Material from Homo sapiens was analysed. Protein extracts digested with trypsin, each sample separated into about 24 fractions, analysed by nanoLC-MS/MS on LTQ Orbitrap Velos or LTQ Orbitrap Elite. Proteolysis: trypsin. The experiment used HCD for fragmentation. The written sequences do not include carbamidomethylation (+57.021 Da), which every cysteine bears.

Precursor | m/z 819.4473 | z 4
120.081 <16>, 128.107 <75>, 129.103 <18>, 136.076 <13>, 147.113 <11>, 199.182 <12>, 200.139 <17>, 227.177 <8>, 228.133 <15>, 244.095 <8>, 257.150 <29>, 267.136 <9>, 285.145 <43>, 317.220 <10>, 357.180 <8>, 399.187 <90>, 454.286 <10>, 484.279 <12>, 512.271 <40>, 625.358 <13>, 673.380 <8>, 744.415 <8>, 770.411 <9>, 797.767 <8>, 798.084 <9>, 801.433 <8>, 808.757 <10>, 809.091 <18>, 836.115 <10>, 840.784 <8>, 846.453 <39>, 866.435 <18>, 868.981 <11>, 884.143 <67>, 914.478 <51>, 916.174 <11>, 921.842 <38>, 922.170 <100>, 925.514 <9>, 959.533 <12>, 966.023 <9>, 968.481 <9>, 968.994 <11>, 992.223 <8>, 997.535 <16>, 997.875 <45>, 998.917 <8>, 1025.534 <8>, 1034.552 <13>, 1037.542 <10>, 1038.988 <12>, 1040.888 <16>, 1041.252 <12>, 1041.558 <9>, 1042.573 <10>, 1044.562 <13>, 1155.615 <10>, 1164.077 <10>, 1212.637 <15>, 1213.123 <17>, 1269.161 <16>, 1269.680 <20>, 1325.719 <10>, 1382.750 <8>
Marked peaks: y24(3+) 13C (922.170), b3 (399.187), a1 (128.107), y23(3+) (884.143), y8 (914.478), y26(3+) 13C (997.875), b2 (285.145), b4 (512.271), y22(3+) (846.453), y24(3+) (921.842), a2 (257.150), y21(3+) 13C (809.091), y1-H2O (129.103), internal NL-CO (200.139), y22(2+) (1269.161), imm F (120.081), y26(3+) (997.535), internal NL (228.133), y21(2+) (1212.637), b5 (625.358), y18(2+) (1034.552), y25(3+) (959.533), internal LL-CO (199.182), a4 (484.279), y1 (147.113), y23(2+) (1325.719), y3 (317.220), y9 (1042.573), y21(3+) (808.757), y4 (454.286), b2-H2O (267.136), y17(2+) (966.023), y20(3+) (770.411), y12(2+) (673.380), y9-NH3 (1025.534), internal LL (227.177), internal ENL (357.180), internal EN (244.095)
Candidates: {"[+42.0106]-LENLLLLDLQHNRLSDGVFKPDTFHGLK": 0.99}
Modifications: acetylation on the N-terminus; Formula: C149H236N40O43; Monoisotopic mass: 3273.7510 Da; Bond coverage: 15 of 27; Protein's organism: Homo sapiens; Neutral mass: 3273.760 Da